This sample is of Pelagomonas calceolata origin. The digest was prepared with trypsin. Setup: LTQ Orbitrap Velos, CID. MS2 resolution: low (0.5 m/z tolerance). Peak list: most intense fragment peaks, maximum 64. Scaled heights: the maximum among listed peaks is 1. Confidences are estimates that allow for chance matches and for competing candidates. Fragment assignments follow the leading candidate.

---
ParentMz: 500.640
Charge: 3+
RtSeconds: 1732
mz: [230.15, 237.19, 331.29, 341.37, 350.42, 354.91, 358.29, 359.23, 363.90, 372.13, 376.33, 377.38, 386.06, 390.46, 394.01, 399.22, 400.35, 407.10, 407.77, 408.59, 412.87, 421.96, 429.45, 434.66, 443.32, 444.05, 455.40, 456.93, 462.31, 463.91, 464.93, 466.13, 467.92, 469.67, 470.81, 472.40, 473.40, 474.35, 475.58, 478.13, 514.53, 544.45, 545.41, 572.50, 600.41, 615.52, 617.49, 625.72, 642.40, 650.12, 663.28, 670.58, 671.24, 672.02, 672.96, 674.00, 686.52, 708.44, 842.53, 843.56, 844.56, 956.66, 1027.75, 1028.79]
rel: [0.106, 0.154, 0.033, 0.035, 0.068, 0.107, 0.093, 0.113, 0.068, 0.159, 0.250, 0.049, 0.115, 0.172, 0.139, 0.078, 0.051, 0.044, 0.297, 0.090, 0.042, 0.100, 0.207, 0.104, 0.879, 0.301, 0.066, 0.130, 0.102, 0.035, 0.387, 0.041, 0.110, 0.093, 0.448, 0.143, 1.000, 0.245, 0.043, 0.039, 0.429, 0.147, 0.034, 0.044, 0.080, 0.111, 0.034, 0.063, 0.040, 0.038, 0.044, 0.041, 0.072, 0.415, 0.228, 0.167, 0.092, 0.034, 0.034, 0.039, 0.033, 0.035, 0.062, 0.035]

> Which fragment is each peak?
y1 +K(tmt): 376.33
y2 +P: 473.40
y2^2+: 237.19
y3 +A: 544.45
y4 +A: 615.52
y5 +A: 686.52
b3 +(tmt)-RQQ: 642.40
b5^2+ +TA: 407.77
b6^2+ +A: 443.32
b7 +A: 956.66
b8 +A: 1027.75
b8^2+: 514.53
y1-NH3: 359.23
y2-H2O: 455.40
y1-H2O or a1: 358.29
y1 M+1: 377.38
y2 M+1: 474.35
y3 M+1: 545.41
b8 M+1: 1028.79

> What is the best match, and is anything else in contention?
* (tmt)-RQQTAAAAPK(tmt), 99%

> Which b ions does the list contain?
b3, b5, b6, b7 and b8.

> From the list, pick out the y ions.
y1, y2, y3, y4 and y5.